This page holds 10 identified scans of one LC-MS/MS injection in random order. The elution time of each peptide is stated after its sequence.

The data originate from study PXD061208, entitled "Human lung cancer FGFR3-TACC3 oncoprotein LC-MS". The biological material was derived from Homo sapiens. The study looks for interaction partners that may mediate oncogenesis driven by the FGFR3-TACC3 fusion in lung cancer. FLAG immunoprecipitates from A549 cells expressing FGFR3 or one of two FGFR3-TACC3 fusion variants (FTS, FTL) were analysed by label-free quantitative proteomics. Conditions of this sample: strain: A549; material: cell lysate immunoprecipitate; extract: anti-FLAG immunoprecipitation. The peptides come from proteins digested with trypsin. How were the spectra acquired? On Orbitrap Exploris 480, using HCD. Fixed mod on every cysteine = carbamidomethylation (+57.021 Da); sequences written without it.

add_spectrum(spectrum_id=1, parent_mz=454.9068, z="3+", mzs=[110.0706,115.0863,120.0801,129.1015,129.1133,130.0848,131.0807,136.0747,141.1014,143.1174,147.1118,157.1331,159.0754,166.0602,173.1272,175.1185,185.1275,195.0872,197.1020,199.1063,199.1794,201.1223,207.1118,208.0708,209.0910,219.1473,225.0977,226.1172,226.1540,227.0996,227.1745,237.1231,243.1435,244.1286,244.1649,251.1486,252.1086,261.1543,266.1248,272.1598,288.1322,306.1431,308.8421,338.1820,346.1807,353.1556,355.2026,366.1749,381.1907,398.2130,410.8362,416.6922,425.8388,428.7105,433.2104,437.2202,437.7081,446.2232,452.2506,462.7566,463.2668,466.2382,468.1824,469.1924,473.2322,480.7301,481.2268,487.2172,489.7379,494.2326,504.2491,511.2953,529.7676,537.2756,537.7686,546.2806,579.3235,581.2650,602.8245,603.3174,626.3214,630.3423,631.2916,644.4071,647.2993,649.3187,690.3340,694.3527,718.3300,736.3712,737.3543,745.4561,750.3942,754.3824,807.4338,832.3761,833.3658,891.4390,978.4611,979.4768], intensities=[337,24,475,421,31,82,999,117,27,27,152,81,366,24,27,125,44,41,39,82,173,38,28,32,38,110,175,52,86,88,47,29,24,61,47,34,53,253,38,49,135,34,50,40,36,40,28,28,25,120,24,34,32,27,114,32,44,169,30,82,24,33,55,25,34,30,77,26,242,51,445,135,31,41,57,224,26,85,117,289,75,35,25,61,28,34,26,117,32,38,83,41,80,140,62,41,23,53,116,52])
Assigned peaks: 110.0706 = immonium H | 129.1015 = y1-H2O | 130.0848 = y1-NH3 | 131.0807 = y2^2 | 147.1118 = y1 | 157.1331 = int(AL-CO) | 159.0754 = b2 | 173.1272 = int(LS-CO) | 185.1275 = int(AL) | 197.1020 = int(SH-CO) | 199.1794 = int(LL-CO) | 201.1223 = int(LS) | 225.0977 = int(SH) | 227.1745 = int(LL) | 243.1435 = y2-H2O | 244.1286 = y2-NH3 | 244.1649 = a3 | 251.1486 = int(IH) | 252.1086 = int(HN) | 261.1543 = y2 | 266.1248 = int(HQ) | 272.1598 = b3 | 338.1820 = int(LSH) | 353.1556 = int(SHQ) | 366.1749 = int(DIH) | 398.2130 = y3 | 437.2202 = y7-H2O^2 | 437.7081 = y7-NH3^2 | 446.2232 = y7^2 | 466.2382 = int(LSHQ) | 468.1824 = int(SHQD) | 480.7301 = y8-H2O^2 | 481.2268 = y8-NH3^2 | 489.7379 = y8^2 | 494.2326 = int(HQDI) | 511.2953 = y4 | 537.2756 = y9-H2O^2 | 537.7686 = y9-NH3^2 | 546.2806 = y9^2 | 602.8245 = y10^2 | 626.3214 = y5 | 736.3712 = y6-H2O | 737.3543 = y6-NH3 | 754.3824 = y6 | 891.4390 = y7 | 978.4611 = y8
Proposed sequence: SALLSHQDIHNK (confidence 99%)
Recorded at 18.6 min

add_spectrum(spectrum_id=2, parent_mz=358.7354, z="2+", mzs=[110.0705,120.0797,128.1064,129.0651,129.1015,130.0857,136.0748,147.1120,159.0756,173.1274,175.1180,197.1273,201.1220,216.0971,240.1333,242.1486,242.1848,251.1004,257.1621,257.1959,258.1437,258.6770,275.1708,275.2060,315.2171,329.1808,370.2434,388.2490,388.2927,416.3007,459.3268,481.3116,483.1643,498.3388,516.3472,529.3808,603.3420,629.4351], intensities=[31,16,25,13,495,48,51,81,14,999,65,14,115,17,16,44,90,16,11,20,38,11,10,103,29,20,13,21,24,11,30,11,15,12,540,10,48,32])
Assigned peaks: 129.0651 = int(GA) | 129.1015 = y1-H2O | 130.0857 = y1-NH3 | 147.1120 = y1 | 173.1274 = a2 | 201.1220 = b2 | 240.1333 = b3-H2O | 242.1486 = int(LGA) | 242.1848 = int(LK) | 257.1959 = y2-H2O | 258.1437 = b3 | 258.6770 = y5^2 | 275.2060 = y2 | 315.2171 = y6^2 | 329.1808 = b4 | 370.2434 = int(GALK) | 388.2927 = y3 | 459.3268 = y4 | 516.3472 = y5 | 629.4351 = y6
Proposed sequence: SLGALKK (confidence 99%)
Recorded at 14.0 min

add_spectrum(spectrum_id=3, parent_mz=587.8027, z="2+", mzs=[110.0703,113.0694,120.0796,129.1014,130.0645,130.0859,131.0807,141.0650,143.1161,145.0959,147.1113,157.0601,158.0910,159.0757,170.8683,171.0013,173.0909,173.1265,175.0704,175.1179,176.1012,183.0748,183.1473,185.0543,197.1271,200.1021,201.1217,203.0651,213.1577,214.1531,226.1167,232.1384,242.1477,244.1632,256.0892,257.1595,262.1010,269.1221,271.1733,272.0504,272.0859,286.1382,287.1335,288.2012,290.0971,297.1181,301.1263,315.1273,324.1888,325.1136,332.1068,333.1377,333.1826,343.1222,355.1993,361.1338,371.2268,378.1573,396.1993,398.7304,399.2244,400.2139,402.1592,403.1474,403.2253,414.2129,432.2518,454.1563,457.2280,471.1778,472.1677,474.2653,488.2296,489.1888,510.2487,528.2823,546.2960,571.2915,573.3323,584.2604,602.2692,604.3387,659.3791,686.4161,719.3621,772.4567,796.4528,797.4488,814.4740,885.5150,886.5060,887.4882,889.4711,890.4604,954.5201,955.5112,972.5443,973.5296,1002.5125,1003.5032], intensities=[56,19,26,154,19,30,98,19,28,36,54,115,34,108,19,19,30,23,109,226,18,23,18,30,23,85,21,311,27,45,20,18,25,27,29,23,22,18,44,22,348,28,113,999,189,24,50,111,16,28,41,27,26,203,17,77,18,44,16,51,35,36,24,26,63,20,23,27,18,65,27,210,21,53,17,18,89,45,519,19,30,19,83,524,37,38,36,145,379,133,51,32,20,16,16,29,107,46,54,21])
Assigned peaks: 131.0807 = int(SA-CO) | 141.0650 = int(SA-H2O) | 158.0910 = y1-NH3 | 159.0757 = int(SA) | 175.0704 = a2 | 175.1179 = y1 | 185.0543 = b2-H2O | 200.1021 = int(AQ) | 203.0651 = b2 | 213.1577 = int(IV) | 214.1531 = int(QI-CO) | 242.1477 = int(QI) | 262.1010 = a3 | 269.1221 = int(SAQ-H2O) | 271.1733 = y2-NH3 | 272.0859 = b3-H2O | 286.1382 = int(VAD) | 287.1335 = int(SAQ) | 288.2012 = y2 | 290.0971 = b3 | 333.1377 = a4 | 343.1222 = b4-H2O | 361.1338 = b4 | 399.2244 = y7-NH3^2 | 400.2139 = int(SAQI) | 402.1592 = int(DSAQ) | 403.2253 = y3 | 471.1778 = b5-H2O | 472.1677 = b5-NH3 | 474.2653 = y4 | 489.1888 = b5 | 573.3323 = y5 | 584.2604 = b6-H2O | 602.2692 = b6 | 686.4161 = y6 | 797.4488 = y7-NH3 | 814.4740 = y7 | 885.5150 = y8 | 955.5112 = y9-NH3 | 972.5443 = y9
Proposed sequence: SDSAQIVADIR (confidence 99%)
Recorded at 33.1 min

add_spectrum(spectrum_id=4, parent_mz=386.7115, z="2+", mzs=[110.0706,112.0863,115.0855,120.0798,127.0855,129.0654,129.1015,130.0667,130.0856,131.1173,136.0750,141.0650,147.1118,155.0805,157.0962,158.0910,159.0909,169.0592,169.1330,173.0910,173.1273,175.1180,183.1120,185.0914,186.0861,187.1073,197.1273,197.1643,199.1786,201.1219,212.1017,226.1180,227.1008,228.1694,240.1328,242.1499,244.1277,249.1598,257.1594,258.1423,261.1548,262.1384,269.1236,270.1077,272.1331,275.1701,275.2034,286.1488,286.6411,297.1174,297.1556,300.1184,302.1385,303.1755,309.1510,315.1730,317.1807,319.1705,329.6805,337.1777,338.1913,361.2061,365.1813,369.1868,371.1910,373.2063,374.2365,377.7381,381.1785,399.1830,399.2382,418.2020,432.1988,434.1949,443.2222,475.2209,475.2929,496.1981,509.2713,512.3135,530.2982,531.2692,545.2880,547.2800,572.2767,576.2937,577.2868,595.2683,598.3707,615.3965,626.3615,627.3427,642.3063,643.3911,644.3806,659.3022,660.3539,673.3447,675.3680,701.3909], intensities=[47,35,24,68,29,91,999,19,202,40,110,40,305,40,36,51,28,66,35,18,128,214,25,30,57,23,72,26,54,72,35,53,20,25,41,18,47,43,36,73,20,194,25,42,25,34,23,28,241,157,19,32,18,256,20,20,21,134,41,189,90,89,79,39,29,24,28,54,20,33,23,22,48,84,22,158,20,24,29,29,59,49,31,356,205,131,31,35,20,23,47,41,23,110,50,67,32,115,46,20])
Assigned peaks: 129.1015 = y1-H2O | 130.0856 = y1-NH3 | 147.1118 = y1 | 169.1330 = a2 | 197.1273 = b2 | 257.1594 = y2-H2O | 258.1423 = y2-NH3 | 275.1701 = y2 | 337.1777 = y6^2 | 371.1910 = a4 | 374.2365 = y3 | 381.1785 = b4-H2O | 399.1830 = b4 | 576.2937 = y5 | 673.3447 = y6
Proposed sequence: VPSDVQK (confidence 90%)
Recorded at 12.4 min

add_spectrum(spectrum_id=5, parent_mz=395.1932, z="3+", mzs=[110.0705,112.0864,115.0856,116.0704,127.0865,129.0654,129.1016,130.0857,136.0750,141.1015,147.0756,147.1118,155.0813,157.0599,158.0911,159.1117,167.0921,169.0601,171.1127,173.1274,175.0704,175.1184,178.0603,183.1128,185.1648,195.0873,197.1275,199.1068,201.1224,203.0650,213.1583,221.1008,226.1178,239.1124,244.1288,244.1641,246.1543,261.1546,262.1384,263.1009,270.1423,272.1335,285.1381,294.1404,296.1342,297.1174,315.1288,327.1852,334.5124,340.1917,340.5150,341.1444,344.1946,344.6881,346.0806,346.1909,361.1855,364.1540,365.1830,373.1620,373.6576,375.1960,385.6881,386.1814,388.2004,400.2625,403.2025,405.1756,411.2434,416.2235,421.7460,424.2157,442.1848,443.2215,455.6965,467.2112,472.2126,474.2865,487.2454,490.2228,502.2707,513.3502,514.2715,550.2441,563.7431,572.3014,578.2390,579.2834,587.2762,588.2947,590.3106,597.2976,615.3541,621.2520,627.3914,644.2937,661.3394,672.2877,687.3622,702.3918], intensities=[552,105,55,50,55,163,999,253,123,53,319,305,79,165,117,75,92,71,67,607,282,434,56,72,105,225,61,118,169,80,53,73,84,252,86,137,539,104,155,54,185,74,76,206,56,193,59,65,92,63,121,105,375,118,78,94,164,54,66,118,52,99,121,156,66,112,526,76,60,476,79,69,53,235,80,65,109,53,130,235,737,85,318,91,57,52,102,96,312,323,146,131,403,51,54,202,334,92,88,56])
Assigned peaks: 112.0864 = immonium R-NH3 | 158.0911 = y1-NH3 | 175.1184 = y1 | 246.1543 = y2 | 285.1381 = y5-H2O^2 | 294.1404 = y5^2 | 297.1174 = int(QEG-H2O) | 315.1288 = int(QEG) | 341.1444 = int(EGPG) | 361.1855 = y3 | 443.2215 = b4 | 455.6965 = y9-NH3^2 | 472.2126 = y4-H2O | 490.2228 = y4 | 579.2834 = b6-H2O | 587.2762 = y5 | 597.2976 = b6 | 644.2937 = y6
Proposed sequence: KQEGPGPEDAR (confidence 99%)
Recorded at 13.1 min

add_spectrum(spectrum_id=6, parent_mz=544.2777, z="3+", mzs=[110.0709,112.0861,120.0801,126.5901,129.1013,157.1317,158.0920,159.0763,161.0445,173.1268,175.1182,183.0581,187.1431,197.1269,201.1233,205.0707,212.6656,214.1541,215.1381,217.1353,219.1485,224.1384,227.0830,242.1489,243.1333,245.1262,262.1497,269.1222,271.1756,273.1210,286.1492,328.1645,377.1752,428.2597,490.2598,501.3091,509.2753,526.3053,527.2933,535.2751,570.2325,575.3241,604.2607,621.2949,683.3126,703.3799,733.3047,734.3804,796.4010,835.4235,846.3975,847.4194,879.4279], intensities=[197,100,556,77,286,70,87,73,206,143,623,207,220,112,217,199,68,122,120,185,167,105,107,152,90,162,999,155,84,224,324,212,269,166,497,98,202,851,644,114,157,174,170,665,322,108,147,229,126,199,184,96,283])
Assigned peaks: 110.0709 = immonium H | 112.0861 = immonium R-NH3 | 158.0920 = y1-NH3 | 175.1182 = y1 | 187.1431 = int(IT-CO) | 197.1269 = int(IT-H2O) | 201.1233 = a2 | 215.1381 = int(IT) | 245.1262 = y2-NH3 | 262.1497 = y2 | 377.1752 = y3 | 490.2598 = y4 | 570.2325 = b5 | 621.2949 = y5 | 683.3126 = b6 | 734.3804 = y6 | 796.4010 = b7 | 835.4235 = y7 | 879.4279 = b8-H2O
Proposed sequence: DLM[Oxidation]HGLITLMLDSR (confidence 99%)
Recorded at 53.7 min

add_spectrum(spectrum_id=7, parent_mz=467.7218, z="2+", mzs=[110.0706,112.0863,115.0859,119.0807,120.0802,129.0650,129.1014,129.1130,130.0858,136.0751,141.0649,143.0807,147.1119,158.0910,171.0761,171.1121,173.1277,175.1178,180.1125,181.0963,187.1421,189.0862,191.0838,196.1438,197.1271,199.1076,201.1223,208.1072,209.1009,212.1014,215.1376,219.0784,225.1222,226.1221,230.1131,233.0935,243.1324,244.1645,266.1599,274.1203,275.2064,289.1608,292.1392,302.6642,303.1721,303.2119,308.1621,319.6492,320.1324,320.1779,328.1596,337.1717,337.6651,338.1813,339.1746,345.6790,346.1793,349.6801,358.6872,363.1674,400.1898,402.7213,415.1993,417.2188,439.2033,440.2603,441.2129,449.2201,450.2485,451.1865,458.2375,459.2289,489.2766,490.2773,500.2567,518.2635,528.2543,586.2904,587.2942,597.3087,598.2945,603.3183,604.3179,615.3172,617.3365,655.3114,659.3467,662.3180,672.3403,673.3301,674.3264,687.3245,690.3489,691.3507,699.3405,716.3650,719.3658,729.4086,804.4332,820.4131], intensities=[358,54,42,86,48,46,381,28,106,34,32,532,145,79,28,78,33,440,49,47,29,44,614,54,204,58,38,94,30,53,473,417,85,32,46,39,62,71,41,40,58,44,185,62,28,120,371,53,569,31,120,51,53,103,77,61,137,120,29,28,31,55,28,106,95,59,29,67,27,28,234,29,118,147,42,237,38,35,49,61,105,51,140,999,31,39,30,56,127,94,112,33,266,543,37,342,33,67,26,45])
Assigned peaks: 112.0863 = immonium R-NH3 | 129.1130 = immonium R | 158.0910 = y1-NH3 | 175.1178 = y1 | 191.0838 = a2 | 219.0784 = b2 | 289.1608 = y2 | 308.1621 = y5^2 | 349.6801 = y6-H2O^2 | 358.6872 = y6^2 | 400.1898 = y3-NH3 | 415.1993 = y7-H2O^2 | 417.2188 = y3 | 500.2567 = y4-H2O | 518.2635 = y4 | 597.3087 = y5-H2O | 598.2945 = y5-NH3 | 615.3172 = y5 | 699.3405 = y6-NH3 | 716.3650 = y6
Proposed sequence: SMTPTQNR (confidence 99%)
Recorded at 13.5 min

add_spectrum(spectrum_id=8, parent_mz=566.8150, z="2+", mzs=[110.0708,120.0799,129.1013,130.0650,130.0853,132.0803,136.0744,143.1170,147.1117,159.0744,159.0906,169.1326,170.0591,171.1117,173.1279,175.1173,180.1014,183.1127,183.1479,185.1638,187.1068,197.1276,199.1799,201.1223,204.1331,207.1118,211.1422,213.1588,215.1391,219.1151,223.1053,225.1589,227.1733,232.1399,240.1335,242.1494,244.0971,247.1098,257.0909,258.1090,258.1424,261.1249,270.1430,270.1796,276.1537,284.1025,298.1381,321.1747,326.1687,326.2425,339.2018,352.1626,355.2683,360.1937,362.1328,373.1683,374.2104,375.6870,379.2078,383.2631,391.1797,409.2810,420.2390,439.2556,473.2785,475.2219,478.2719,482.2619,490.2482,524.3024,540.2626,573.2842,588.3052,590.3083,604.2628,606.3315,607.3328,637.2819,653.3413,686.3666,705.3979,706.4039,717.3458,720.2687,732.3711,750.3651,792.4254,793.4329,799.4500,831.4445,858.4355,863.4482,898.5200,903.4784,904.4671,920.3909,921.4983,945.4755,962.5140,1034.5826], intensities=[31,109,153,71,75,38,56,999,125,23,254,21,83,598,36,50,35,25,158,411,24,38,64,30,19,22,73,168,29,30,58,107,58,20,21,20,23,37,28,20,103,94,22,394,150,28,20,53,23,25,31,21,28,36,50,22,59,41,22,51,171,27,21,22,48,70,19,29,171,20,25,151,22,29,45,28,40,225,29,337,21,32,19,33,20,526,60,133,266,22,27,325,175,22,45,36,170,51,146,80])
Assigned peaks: 129.1013 = y1-H2O | 130.0853 = y1-NH3 | 143.1170 = a2 | 147.1117 = y1 | 171.1117 = b2 | 185.1638 = int(IV-CO) | 199.1799 = int(IL-CO) | 213.1588 = int(IV) | 219.1151 = int(M[Oxidation]V-CO) | 227.1733 = int(IL) | 247.1098 = int(M[Oxidation]V) | 258.1424 = y2-H2O | 261.1249 = int(LM[Oxidation]) | 270.1796 = b3 | 276.1537 = y2 | 326.2425 = int(IVI) | 355.2683 = a4 | 360.1937 = int(LM[Oxidation]V) | 362.1328 = int(M[Oxidation]VD) | 373.1683 = y3-H2O | 374.2104 = int(ILM[Oxidation]) | 375.6870 = y6^2 | 383.2631 = b4 | 391.1797 = y3 | 473.2785 = int(VILM[Oxidation]) | 475.2219 = int(LM[Oxidation]VD) | 490.2482 = y4 | 573.2842 = y5-CH4SO | 637.2819 = y5 | 686.3666 = y6-CH4SO | 750.3651 = y6 | 799.4500 = y7-CH4SO | 863.4482 = y7 | 898.5200 = y8-CH4SO | 962.5140 = y8
Proposed sequence: GIVILM[Oxidation]VDEK (confidence 99%)
Recorded at 40.0 min

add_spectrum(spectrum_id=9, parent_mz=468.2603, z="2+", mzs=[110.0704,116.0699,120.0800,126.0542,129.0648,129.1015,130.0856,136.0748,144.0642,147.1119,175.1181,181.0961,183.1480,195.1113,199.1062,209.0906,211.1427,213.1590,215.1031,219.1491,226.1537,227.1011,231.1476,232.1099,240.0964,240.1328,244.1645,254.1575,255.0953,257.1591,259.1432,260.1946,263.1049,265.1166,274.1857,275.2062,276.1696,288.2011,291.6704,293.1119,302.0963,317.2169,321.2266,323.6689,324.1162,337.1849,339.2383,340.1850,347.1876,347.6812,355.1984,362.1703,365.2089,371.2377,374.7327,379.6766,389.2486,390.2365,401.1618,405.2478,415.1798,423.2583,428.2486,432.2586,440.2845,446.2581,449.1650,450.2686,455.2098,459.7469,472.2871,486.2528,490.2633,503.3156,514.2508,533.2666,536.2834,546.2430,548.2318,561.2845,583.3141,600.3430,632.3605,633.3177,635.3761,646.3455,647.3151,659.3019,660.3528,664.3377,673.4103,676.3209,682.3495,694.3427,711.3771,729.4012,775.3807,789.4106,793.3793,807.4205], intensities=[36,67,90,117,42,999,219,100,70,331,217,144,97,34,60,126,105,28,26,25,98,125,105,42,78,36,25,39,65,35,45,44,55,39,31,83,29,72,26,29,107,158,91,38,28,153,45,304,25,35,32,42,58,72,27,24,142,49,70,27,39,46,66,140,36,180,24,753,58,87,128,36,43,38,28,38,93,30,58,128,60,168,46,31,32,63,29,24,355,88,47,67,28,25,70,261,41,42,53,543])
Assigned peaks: 120.0800 = immonium F | 129.1015 = y1-H2O | 130.0856 = y1-NH3 | 147.1119 = y1 | 259.1432 = b2-NH3 | 260.1946 = y2 | 276.1696 = b2 | 302.0963 = int(DEG) | 317.2169 = y3 | 362.1703 = int(FVD) | 401.1618 = int(VDEG) | 415.1798 = int(DEGI) | 428.2486 = y4-H2O | 446.2581 = y4 | 459.7469 = precursor-NH3^2 | 490.2633 = b4 | 561.2845 = y5 | 659.3019 = b6-NH3 | 660.3528 = y6 | 676.3209 = b6 | 789.4106 = b7 | 807.4205 = y7
Proposed sequence: KFVDEGIK (confidence 99%)
Recorded at 20.9 min

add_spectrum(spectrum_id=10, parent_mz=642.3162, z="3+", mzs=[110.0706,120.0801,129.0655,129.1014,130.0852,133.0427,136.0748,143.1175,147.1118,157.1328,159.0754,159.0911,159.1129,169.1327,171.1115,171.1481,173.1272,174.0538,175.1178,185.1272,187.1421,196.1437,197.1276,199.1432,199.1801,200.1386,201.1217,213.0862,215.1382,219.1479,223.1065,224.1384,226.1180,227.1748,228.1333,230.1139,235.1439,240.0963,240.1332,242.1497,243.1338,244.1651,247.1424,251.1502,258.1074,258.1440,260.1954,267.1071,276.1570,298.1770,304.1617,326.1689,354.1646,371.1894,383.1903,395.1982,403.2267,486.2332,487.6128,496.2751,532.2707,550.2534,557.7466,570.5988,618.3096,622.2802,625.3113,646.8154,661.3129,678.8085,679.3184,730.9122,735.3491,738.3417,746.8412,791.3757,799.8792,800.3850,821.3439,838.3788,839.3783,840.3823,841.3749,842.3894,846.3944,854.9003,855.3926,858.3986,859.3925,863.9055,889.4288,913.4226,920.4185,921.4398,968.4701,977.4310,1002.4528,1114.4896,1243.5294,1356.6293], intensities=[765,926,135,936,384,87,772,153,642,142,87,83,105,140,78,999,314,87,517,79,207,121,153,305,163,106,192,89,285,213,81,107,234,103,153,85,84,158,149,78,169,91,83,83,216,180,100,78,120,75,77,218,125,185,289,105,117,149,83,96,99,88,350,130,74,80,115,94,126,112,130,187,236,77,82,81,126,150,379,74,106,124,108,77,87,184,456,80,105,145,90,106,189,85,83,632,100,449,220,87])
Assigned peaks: 110.0706 = immonium H | 133.0427 = immonium C(cam) | 171.1481 = a2 | 175.1178 = y1 | 199.1432 = b2 | 304.1617 = y2 | 371.1894 = int(QEL) | 403.2267 = y3 | 532.2707 = y4 | 557.7466 = y9^2 | 622.2802 = y10^2 | 661.3129 = y5 | 678.8085 = y11^2 | 735.3491 = y12^2 | 791.3757 = y13-NH3^2 | 799.8792 = y13^2 | 800.3850 = y13^2 iso1 | 821.3439 = y6 | 854.9003 = y14-H2O^2 | 855.3926 = y14-NH3^2 | 863.9055 = y14^2 | 920.4185 = y7 | 977.4310 = y8 | 1114.4896 = y9 | 1243.5294 = y10 | 1356.6293 = y11
Proposed sequence: VVQELLEHGVCEEVER (confidence 99%)
Recorded at 37.9 min